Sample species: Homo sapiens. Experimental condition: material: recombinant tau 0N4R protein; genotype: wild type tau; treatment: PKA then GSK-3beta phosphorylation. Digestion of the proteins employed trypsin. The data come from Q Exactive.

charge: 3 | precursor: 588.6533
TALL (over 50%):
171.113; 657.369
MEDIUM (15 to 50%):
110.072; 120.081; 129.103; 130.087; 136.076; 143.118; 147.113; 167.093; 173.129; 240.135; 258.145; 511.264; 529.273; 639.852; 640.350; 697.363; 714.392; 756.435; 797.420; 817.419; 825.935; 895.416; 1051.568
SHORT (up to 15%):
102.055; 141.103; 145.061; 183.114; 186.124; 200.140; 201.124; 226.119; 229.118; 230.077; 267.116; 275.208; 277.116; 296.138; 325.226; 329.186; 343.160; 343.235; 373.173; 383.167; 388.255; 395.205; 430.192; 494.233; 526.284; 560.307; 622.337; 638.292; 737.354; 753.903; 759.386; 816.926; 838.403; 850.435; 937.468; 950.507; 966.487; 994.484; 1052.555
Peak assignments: 110.072 [H immonium], 129.103 [y_1-18], 130.087 [y_1-17], 143.118 [a_2], 145.061 [internal GS], 147.113 [y_1], 171.113 [b_2], 173.129 [internal SL-28], 183.114 [internal SL-18], 201.124 [internal SL], 229.118 [internal LD], 230.077 [internal DN], 240.135 [b_3-18], 258.145 [b_3], 275.208 [y_2], 296.138 [internal TH[Carbamidomethyl]], 329.186 [y_7(2+)], 343.160 [internal LDN], 373.173 [internal GSLD], 383.167 [internal PGGGN], 395.205 [internal TH[Carbamidomethyl]V], 430.192 [internal SLDN], 511.264 [internal PGGGNK], 526.284 [y_10(2+)], 560.307 [y_6], 622.337 [b_12-18(2+)], 639.852 [y_12(2+)], 640.350 [y_7-17], 657.369 [y_7], 697.363 [y_13(2+)], 753.903 [y_14(2+)], 756.435 [y_8], 797.420 [y_15(2+)], 816.926 [y_16-18(2+)], 817.419 [y_16-17(2+)], 825.935 [y_16(2+)], 950.507 [y_9], 1051.568 [y_10]
ID: IGSLDNITH[Carbamidomethyl]VPGGGNKK [fairly confident]
Modifications: carbamidomethylation on H9
Molecular formula: C75H126N24O25
Monoisotopic mass: 1762.9326 Da
Precursor mass error: +3.1 ppm
Source protein: Microtubule-associated protein tau (MAPT, P10636)
Protein's organism: Homo sapiens
Observed mass: 1762.938 Da